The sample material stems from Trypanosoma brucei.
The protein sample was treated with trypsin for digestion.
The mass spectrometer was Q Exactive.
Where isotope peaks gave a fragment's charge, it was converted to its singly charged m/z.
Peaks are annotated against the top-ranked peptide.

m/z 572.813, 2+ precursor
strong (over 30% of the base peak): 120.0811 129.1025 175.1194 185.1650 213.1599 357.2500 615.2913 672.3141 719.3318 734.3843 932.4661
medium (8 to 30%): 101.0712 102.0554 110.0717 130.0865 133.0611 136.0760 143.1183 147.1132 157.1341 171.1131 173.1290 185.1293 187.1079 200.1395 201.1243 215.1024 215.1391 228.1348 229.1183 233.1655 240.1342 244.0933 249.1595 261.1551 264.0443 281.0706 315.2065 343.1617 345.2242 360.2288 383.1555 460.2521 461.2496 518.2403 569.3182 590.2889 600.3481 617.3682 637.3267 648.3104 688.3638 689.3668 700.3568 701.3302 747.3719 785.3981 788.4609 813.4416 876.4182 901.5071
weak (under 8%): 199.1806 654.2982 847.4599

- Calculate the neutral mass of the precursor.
  The expression (m/z − 1.00728) × 2 evaluates to 1143.611 Da.

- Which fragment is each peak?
  185.1650 → a2
672.3141 → y7
213.1599 → b2
615.2913 → y6
120.0811 → F immonium
932.4661 → y9
129.1025 → y1-H2O
785.3981 → y8
147.1132 → y1
360.2288 → b3
518.2403 → y5
130.0865 → y1-NH3
187.1079 → y2-NH3

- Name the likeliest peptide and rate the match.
  VIFLGPPGC(cam)GK
Confidence: secure

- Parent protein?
  Adenylate kinase, putative (Tb10.70.5150, Q38BZ2), residues 3 to 13.

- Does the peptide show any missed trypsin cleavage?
  Missed cleavages: none.

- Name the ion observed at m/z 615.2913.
  The peak at m/z 615.2913 is assigned to y6, which represents the last 6 residues (PPGCGK), charge 1+.